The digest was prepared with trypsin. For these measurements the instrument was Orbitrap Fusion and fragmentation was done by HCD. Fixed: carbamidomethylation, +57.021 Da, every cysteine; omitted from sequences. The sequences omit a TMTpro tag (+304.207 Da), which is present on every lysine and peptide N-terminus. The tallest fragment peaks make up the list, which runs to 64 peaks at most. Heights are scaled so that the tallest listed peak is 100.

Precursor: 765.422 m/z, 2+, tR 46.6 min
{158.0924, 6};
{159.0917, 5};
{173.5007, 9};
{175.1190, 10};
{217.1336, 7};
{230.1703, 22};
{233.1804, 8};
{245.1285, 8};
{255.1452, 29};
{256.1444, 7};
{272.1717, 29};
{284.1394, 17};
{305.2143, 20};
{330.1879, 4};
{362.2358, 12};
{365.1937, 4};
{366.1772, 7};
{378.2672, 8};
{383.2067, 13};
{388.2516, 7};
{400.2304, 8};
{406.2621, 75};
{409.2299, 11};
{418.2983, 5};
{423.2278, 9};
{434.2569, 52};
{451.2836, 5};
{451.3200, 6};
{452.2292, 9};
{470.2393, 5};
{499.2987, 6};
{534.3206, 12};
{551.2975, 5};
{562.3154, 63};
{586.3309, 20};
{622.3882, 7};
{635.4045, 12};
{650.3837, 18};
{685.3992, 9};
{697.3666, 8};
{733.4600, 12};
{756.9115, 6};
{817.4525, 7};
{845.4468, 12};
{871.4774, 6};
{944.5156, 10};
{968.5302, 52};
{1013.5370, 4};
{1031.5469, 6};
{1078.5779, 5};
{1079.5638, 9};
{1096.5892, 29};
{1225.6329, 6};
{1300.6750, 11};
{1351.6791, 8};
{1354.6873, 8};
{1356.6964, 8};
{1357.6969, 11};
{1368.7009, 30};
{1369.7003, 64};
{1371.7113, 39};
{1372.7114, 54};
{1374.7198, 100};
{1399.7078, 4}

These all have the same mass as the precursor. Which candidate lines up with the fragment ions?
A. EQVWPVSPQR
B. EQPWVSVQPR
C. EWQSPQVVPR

B = EQPWVSVQPR. Matches (b and y ions) = 8 for A, 14 for B and 4 for C.

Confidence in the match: almost certain
Annotation: y1 (175.1190), y2 (272.1717), y3 (400.2304), y4 (499.2987), y5 (586.3309), y6 (685.3992), y7 (871.4774), y8 (968.5302), y9 (1096.5892), b1 (434.2569), b2 (562.3154), b4 (845.4468), b5 (944.5156), b6 (1031.5469), y1-NH3 (158.0924), y2-NH3 (255.1452), y3-NH3 (383.2067), y9-H2O (1078.5779), y9-NH3 (1079.5638), b6-H2O (1013.5370), a1 (406.2621), a2 (534.3206), a4 (817.4525), prec-NH3^2 (756.9115), PW-CO internal (256.1444), PW internal (284.1394), PWVS internal (470.2393), PWVSVQ internal (697.3666), immonium W (159.0917), intact tag (305.2143)